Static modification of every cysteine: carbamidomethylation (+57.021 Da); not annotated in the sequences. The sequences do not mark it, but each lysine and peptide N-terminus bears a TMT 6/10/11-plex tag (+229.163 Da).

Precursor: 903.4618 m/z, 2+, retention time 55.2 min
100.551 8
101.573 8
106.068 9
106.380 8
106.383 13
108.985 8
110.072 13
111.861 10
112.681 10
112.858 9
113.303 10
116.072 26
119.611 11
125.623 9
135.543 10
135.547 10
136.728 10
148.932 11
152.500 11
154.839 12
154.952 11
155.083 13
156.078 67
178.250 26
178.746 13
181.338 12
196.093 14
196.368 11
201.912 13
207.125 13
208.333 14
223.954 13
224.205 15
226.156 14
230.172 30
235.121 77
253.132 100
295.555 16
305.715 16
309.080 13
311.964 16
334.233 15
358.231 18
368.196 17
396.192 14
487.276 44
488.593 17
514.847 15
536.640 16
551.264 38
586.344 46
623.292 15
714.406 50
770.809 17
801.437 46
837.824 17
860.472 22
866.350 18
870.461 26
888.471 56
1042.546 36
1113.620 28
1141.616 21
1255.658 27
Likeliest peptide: QEVQSSPGVNPGGSPH
Reliability: 0.99
Modifications: only the fixed ones
Formula: C73[13C]4H121N22[15N]O27
Theoretical neutral mass: 1804.8907 Da
Share of listed intensity explained: 58%
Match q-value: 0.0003
Protein's organism: Desulfitobacterium hafniense
Measured neutral mass: 1804.909 Da
Annotated peaks:
- 110.072: H immonium
- 155.083: internal-PG
- 156.078: y1
- 230.172: cleaved tag
- 235.121: y2-H2O
- 253.132: y2
- 358.231: b1
- 368.196: internal-PGVN
- 396.192: internal-PGGSP
- 487.276: b2
- 551.264: y6
- 586.344: b3
- 714.406: b4
- 801.437: b5
- 860.472: a6
- 870.461: b6-H2O
- 888.471: b6
- 1042.546: b8
- 1113.620: a9
- 1141.616: b9
- 1255.658: b10

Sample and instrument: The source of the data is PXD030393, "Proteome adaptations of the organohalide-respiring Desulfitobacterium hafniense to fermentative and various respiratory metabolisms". Sample origin: Desulfitobacterium hafniense DCB-2. Sample conditions: strain: DCB-2; material: cells; extract: OFF-Gel peptide fraction; fraction: 05. The digest was prepared with trypsin. Acquisition details: instrument Orbitrap Fusion Lumos, fragmentation HCD.